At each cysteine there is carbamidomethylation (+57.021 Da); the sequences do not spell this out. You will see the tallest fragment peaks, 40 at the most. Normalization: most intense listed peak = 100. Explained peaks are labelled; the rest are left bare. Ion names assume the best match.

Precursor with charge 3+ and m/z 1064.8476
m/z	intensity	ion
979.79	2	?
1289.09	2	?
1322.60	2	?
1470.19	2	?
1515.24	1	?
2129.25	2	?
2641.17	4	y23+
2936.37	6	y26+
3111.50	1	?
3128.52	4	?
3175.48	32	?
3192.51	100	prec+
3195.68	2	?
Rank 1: QKPVVPNGDVVGDDPM(+15.99)FLSYHCAALYQR (60%)

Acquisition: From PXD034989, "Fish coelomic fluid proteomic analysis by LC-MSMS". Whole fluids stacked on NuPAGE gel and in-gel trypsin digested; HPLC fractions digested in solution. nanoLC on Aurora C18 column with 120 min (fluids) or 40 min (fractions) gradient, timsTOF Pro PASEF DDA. The digestion used trypsin. Source instrument: timsTOF Pro.